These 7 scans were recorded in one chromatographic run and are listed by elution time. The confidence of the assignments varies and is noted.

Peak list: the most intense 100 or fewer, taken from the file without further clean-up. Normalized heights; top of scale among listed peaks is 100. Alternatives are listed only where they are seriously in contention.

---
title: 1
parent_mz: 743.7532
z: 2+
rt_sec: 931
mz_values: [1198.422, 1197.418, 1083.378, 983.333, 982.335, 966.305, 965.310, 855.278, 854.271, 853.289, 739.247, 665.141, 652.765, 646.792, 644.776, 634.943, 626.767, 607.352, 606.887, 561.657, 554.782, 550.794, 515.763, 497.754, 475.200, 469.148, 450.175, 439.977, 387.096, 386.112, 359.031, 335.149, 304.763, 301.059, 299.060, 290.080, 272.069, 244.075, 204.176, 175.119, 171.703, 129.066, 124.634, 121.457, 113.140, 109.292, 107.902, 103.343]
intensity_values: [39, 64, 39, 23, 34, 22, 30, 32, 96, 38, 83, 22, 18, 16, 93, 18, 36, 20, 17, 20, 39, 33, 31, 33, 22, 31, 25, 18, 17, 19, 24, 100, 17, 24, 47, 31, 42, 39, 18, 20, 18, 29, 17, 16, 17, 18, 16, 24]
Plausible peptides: {"EC[+57.0215]NTQN[+0.9840]C[+57.0215]EDC[+57.0215]R": "probable", "EC[+57.0215]NTQ[+0.9840]NC[+57.0215]EDC[+57.0215]R": "unlikely"}
Ion assignments, taking the likeliest candidate:
335.149 → y2
854.271 → y6
739.247 → y5
1197.418 → y9
272.069 → b2-H2O
1083.378 → y8
1198.422 → y9 iso1
982.335 → y7
855.278 → y6 iso1
290.080 → b2
965.310 → y7-NH3
450.175 → y3
983.333 → y7 iso1
966.305 → y7-NH3 iso1
175.119 → y1
386.112 → b3-H2O
387.096 → b3-NH3

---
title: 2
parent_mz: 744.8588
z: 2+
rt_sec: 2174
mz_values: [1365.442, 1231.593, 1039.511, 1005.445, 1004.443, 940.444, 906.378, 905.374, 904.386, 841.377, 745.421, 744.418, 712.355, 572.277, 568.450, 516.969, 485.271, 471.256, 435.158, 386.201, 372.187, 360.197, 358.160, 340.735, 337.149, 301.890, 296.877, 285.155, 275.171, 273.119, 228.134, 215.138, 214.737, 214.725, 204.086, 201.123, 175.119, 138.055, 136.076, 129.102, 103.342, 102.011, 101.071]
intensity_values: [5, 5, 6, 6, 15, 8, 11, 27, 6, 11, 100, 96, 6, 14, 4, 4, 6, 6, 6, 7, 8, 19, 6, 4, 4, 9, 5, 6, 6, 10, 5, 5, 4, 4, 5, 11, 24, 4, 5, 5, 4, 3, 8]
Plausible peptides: {"ISGQVVGEM[+15.9949]PN[+0.9840]ANR": "likely", "ISGQVVGEM[+15.9949]PNAN[+0.9840]R": "unlikely"}
Ion assignments, taking the likeliest candidate:
905.374 → y8
175.119 → y1
360.197 → y3
1004.443 → y9
572.277 → y5
201.123 → b2
906.378 → y8 iso1
841.377 → y8-CH4SO
273.119 → int(SGQ)
372.187 → int(SGQV)
101.071 → imm(Q)
940.444 → y9-CH4SO
386.201 → b4
485.271 → b5
1039.511 → y10-CH4SO
285.155 → int(GQV)
1005.445 → y9 iso1
228.134 → int(QV)

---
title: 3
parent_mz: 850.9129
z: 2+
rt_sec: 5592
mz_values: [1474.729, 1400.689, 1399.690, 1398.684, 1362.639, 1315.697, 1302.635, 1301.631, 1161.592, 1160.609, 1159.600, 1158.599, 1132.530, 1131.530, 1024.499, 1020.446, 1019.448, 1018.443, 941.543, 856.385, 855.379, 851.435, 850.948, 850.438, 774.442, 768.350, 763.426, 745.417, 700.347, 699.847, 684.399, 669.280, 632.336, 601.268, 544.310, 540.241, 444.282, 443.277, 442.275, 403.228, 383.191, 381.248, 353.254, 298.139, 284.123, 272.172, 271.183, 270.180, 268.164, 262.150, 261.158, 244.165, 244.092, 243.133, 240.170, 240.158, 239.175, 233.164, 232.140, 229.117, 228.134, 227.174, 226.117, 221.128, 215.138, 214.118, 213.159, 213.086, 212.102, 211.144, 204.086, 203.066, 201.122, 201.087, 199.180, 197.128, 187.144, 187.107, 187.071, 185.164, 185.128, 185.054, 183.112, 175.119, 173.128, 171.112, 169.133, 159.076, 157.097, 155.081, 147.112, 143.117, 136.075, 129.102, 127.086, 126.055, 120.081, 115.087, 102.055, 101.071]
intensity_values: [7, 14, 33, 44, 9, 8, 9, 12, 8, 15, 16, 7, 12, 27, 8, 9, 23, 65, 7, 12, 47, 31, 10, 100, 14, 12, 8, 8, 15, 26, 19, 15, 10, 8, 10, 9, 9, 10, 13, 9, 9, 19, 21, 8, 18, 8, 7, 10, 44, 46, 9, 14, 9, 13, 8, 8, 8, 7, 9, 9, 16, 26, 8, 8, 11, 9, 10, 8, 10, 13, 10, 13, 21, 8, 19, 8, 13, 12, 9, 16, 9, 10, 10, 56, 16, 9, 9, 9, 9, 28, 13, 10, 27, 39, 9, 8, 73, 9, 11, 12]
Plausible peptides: {"DSVPGLLYSVEYDSR via the M+1 peak": "confident"}
Ion assignments:
1018.443 → y8
175.119 → y1
855.379 → y7
262.150 → y2
268.164 → int(PGL)
1398.684 → y12
1399.690 → y12 iso1
136.075 → imm(Y)
1131.530 → y9
699.847 → y12++
1019.448 → y8 iso1
381.248 → int(PGLL)
284.123 → b3-H2O
669.280 → y5
700.347 → y12++ iso1
1400.689 → y12 iso2
203.066 → b2
768.350 → y6
1132.530 → y9 iso1
856.385 → y7 iso1
1301.631 → y11
102.055 → imm(E)
544.310 → int(PGLLY)
185.054 → b2-H2O
1302.635 → y11 iso1
540.241 → y4
1020.446 → y8 iso2

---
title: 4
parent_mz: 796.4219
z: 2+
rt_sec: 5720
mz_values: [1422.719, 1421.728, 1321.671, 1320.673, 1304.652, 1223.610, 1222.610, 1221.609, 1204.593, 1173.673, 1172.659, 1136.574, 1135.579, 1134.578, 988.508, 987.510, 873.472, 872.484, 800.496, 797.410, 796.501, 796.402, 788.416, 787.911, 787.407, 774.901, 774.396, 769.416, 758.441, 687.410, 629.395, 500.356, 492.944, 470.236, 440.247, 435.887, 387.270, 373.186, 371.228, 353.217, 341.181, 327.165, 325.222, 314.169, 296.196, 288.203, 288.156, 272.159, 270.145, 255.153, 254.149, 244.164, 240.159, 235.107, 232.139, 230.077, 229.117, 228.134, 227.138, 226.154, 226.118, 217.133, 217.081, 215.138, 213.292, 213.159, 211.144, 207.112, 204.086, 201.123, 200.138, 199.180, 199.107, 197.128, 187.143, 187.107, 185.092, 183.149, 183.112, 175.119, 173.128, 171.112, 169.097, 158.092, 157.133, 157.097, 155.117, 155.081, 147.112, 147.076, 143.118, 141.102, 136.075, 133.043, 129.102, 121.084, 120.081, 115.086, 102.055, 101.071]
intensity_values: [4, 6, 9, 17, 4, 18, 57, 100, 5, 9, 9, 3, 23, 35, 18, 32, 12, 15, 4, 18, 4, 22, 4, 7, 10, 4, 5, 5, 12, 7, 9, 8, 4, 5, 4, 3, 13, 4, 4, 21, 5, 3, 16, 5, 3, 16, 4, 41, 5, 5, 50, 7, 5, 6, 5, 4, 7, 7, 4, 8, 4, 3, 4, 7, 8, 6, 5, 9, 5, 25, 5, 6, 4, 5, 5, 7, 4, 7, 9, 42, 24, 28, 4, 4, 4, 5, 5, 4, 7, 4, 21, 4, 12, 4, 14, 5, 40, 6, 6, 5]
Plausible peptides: {"GLTVSFN[+0.9840]NEELVIR": "probable", "GLTVSFNN[+0.9840]EELVIR": "unlikely"}
Ion assignments, taking the likeliest candidate:
1221.609 → y10
1222.610 → y10 iso1
254.149 → b3-H2O
175.119 → y1
272.159 → b3
120.081 → imm(F)
1134.578 → y9
987.510 → y8
171.112 → b2
201.123 → int(TV)
173.128 → int(TV-CO)
1135.579 → y9 iso1
353.217 → b4-H2O
143.118 → a2
1223.610 → y10 iso2
988.508 → y8 iso1
1320.673 → y11
288.203 → y2
872.484 → y7
387.270 → y3
758.441 → y6
787.407 → prec-H2O++
629.395 → y5
183.112 → int(TV-H2O)
207.112 → int(SF-CO)
1321.671 → y11 iso1
500.356 → y4
215.138 → int(LT)
787.911 → prec-H2O++ iso1
187.107 → int(VS)
244.164 → a3
102.055 → imm(E)
235.107 → int(SF)
213.159 → int(LV)
1421.728 → y12
187.143 → int(LT-CO)
197.128 → int(LT-H2O)
255.153 → b3-H2O iso1
121.084 → imm(F) iso1
1204.593 → y10-NH3
270.145 → int(TVS-H2O)
169.097 → int(VS-H2O)
288.156 → int(TVS)
440.247 → b5-H2O
158.092 → y1-NH3
371.228 → b4
230.077 → int(N[+0.9840]N)
788.416 → prec-H2O++ iso2
1136.574 → y9 iso2

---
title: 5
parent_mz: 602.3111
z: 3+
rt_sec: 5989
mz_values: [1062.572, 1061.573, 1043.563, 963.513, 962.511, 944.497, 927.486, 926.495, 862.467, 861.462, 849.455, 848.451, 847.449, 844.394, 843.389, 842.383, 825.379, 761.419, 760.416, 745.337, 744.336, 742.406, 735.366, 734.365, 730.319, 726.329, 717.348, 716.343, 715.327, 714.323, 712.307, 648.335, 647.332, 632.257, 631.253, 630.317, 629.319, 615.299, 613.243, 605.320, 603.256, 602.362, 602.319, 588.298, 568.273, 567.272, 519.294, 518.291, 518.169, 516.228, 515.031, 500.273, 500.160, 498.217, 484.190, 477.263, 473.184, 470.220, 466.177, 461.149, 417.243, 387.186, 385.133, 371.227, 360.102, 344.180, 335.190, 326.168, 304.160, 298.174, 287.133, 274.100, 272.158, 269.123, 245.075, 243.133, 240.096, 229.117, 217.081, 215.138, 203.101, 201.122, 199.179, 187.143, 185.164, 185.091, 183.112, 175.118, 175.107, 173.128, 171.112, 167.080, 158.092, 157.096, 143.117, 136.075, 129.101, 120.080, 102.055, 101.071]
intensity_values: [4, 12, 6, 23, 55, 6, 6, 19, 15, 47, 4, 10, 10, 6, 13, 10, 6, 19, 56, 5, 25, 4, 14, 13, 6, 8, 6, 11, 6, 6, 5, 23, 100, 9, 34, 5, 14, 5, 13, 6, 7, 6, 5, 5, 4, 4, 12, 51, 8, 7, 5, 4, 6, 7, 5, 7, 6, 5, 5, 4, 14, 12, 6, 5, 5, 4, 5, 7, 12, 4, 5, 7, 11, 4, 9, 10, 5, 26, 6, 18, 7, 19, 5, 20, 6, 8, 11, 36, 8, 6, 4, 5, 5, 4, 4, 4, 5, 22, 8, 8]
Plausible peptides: {"IDQ[+0.9840]DTGLVTTLETLER": "probable"}
Ion assignments:
647.332 → y5
760.416 → y6
962.511 → y8
518.291 → y4
861.462 → y7
175.118 → y1
631.253 → b6
229.117 → b2
744.336 → b7
963.513 → y8 iso1
648.335 → y5 iso1
187.143 → int(TL-CO)
201.122 → a2
761.419 → y6 iso1
215.138 → int(TL)
862.467 → y7 iso1
417.243 → y3
629.319 → y5-H2O
613.243 → b6-H2O
519.294 → y4 iso1
387.186 → int(DTGL)
1061.573 → y9
304.160 → y2
716.343 → a7
272.158 → int(TGL)
243.133 → int(LE)
245.075 → int(DQ[+0.9840])
632.257 → b6 iso1
726.329 → b7-H2O
185.091 → int(TT-H2O)
102.055 → imm(E)
175.107 → int(TT-CO)
203.101 → int(TT)
603.256 → a6
274.100 → int(DTG)
326.168 → int(TLE-H2O)
944.497 → y8-H2O
717.348 → a7 iso1
217.081 → int(DT)
473.184 → b4
1043.563 → y9-H2O
745.337 → b7 iso1
630.317 → y5-H2O iso1
360.102 → int(DQ[+0.9840]D)
158.092 → y1-NH3
287.133 → y2-NH3
371.227 → int(TGLV)
742.406 → y6-H2O
1062.572 → y9 iso1
143.117 → int(GL-CO)
344.180 → int(TLE)
171.112 → int(GL)
461.149 → int(DQ[+0.9840]DT)

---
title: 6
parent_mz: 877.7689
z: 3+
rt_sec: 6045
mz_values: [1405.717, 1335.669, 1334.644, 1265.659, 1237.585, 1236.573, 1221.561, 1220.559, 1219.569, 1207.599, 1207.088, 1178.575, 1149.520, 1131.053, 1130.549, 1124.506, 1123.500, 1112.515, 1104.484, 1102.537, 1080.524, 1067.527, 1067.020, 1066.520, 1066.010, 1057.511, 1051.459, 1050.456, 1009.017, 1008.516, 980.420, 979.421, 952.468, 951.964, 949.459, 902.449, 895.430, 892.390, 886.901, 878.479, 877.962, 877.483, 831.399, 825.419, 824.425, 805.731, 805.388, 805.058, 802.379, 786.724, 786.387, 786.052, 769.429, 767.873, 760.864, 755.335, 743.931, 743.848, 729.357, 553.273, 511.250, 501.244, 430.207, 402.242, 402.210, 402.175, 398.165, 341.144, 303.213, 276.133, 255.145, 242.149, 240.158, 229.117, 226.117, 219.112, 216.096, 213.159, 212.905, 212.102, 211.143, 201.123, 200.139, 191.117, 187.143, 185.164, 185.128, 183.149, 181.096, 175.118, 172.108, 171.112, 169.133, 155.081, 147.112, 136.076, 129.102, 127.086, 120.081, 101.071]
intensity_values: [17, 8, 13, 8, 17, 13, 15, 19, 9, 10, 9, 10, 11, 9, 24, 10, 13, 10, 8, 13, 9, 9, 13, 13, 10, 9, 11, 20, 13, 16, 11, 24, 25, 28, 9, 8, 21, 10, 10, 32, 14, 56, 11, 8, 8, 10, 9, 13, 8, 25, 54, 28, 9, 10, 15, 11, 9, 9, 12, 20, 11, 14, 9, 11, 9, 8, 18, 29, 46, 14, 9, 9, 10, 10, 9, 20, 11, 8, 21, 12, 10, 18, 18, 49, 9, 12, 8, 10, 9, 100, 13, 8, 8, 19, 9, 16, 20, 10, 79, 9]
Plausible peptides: {"AFGPGADILQQAELAVASHSDC[+47.9847]VKR": "probable"}
Ion assignments:
175.118 → y1
120.081 → imm(F)
786.387 → y22+++ iso1
191.117 → a2
303.213 → y2
341.144 → int(PGAD)
951.964 → y17++
786.052 → y22+++
786.724 → y22+++ iso2
952.468 → y17++ iso1
979.421 → y8
895.430 → y16++
219.112 → b2
553.273 → y4
1050.456 → y9
155.081 → int(GP)
1220.559 → y11
201.123 → int(DI-CO)
1008.516 → y18++
1221.561 → y11 iso1
276.133 → b3
501.244 → b6
805.058 → y23+++
1009.017 → y18++ iso1
1066.520 → y19++ iso1
1067.020 → y19++ iso2
212.102 → int(GPG)
729.357 → b8
1149.520 → y10
755.335 → y6
980.420 → y8 iso1
831.399 → y15++
1051.459 → y9 iso1
1066.010 → y19++
1207.599 → y23++ iso1
229.117 → int(DI)
127.086 → int(GP-CO)
886.901 → y16-NH3++
892.390 → y7
1178.575 → y22++
1207.088 → y23++
101.071 → imm(Q)
242.149 → int(LQ)
805.388 → y23+++ iso1
1057.511 → y19-NH3++
226.117 → int(PGA)
1067.527 → y19++ iso3
402.210 → a5
430.207 → b5
824.425 → b9-H2O
171.112 → int(AV)
185.128 → int(LA)

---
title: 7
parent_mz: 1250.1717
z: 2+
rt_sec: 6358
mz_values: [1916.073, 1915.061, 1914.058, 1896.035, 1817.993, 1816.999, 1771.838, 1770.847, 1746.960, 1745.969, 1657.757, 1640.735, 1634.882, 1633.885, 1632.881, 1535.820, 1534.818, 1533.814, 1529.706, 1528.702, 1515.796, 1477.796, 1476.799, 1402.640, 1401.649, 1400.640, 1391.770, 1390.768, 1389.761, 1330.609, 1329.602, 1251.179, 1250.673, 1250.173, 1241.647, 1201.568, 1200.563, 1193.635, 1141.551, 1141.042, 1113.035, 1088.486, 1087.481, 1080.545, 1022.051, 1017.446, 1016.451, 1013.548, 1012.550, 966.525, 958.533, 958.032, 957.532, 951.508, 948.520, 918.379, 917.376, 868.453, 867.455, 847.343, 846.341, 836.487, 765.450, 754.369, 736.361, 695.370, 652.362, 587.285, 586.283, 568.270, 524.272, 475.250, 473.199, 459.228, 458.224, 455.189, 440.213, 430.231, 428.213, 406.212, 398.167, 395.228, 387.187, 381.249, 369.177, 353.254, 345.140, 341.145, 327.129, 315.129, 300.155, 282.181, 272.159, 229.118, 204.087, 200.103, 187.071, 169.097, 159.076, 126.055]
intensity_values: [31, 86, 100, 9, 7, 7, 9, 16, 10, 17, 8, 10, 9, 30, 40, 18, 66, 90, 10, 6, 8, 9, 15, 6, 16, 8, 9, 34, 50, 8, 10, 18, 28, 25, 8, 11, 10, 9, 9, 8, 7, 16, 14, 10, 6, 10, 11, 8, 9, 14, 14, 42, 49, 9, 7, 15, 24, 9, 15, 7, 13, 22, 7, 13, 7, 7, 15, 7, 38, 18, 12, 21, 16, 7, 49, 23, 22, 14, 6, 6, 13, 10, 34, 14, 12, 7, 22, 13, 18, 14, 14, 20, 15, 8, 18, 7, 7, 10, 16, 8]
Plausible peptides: {"SAIDAQPALVGSPVLEDALKETFK": "likely"}
Ion assignments:
1914.058 → y18
1533.814 → y14
1915.061 → y18 iso1
1534.818 → y14 iso1
1389.761 → y12
957.532 → y18++
458.224 → b5
958.032 → y18++ iso1
1632.881 → y15
586.283 → b6
1390.768 → y12 iso1
387.187 → b4
1916.073 → y18 iso2
1633.885 → y15 iso1
1250.673 → prec++ iso1
1250.173 → prec++
440.213 → b5-H2O
836.487 → y7
282.181 → int(PAL)
1535.820 → y14 iso2
1251.179 → prec++ iso2
568.270 → b6-H2O
1745.969 → y16
159.076 → b2
652.362 → y5
1476.799 → y13
867.455 → b9
272.159 → b3
300.155 → int(AID)
958.533 → y18++ iso2
315.129 → int(DAQ)
430.231 → a5
966.525 → b10
381.249 → int(PALV)
754.369 → b8
369.177 → b4-H2O
524.272 → y4
395.228 → y3
1746.960 → y16 iso1
169.097 → int(PA)
951.508 → y8
1193.635 → y10
868.453 → b9 iso1
1634.882 → y15 iso2
1477.796 → y13 iso1
1012.550 → y19-H2O++
1391.770 → y12 iso2
1896.035 → y18-H2O
1241.647 → prec-NH3++
229.118 → int(ID)
1515.796 → y14-H2O
187.071 → int(DA)
765.450 → y6
736.361 → b8-H2O
200.103 → int(AQ)
1816.999 → y17
1817.993 → y17 iso1
459.228 → b5 iso1
948.520 → b10-H2O
587.285 → b6 iso1
428.213 → int(IDAQ)

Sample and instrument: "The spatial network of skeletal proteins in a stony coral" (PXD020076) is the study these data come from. Taxonomy: Stylophora pistillata. Recorded for this sample: material: skeleton (cleaned skeletal powder); treatment: BS3 cross-linking; extract: EDTA-insoluble skeletal organic matrix. Proteolysis was carried out with trypsin. Mass spectrometer used: Q Exactive HF.